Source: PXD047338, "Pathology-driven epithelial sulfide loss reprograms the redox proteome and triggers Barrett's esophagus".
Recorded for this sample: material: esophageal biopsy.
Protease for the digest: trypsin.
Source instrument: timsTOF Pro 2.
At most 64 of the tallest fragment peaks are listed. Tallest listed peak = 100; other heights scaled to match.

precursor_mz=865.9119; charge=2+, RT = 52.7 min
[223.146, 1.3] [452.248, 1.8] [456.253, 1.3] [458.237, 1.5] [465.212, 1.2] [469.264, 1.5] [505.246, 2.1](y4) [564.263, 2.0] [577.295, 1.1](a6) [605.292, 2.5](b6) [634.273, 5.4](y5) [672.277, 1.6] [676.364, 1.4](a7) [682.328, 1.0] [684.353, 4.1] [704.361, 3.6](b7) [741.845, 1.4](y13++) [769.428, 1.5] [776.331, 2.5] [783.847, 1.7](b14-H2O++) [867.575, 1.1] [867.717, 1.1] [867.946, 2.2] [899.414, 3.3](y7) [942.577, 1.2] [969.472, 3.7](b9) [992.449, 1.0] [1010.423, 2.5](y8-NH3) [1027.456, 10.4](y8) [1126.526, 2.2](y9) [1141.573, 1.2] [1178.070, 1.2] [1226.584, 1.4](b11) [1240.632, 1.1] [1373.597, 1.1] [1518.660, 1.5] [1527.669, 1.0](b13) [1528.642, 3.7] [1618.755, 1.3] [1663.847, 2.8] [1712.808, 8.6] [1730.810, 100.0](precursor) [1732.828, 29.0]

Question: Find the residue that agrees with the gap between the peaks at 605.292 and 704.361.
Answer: Delta = 99.069; match: valine (V) (residue mass 99.068).

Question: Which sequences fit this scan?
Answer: {"FTDGALVQHQEWDGK": "99%"}

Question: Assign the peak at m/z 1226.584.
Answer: At m/z 1226.584 the ion is b11, which denotes the first 11 residues (FTDGALVQHQE), charge 1+.

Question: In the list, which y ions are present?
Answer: y4, y5, y7, y8, y9 and y13.

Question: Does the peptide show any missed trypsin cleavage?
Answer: Missed sites: 0.